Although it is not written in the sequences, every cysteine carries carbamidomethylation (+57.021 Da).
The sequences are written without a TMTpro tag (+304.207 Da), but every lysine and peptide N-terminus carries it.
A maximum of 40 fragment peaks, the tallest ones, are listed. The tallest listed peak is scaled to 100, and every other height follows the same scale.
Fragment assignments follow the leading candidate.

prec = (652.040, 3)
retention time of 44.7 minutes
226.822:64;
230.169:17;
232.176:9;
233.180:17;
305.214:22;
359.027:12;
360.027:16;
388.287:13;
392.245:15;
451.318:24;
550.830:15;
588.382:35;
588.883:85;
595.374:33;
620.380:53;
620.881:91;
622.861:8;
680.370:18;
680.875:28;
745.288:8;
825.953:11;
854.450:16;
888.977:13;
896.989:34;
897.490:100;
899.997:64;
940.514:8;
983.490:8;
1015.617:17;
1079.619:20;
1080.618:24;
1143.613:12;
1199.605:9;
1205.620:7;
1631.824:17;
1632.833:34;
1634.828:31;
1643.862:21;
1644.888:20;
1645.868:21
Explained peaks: 595.374 y3; 680.875 b7 2+ iso1; 451.318 y1; 305.214 cleaved tag; 680.370 b7 2+; 854.450 y6; 392.245 b1; 550.830 b4 2+; 983.490 y7; 622.861 b6 2+
Possible peptides:
#1 SFKESGDGSK, 0.90
Calculated mass: 1953.0989 Da
Share of listed intensity explained: 17%
Backbone bonds with an ion: 6 of 9
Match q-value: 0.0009

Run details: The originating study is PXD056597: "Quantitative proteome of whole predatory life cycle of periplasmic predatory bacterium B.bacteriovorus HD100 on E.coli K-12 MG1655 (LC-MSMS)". Sample origin: Bdellovibrio bacteriovorus HD100. Cleaved with trypsin. Instrument = Orbitrap Fusion Lumos.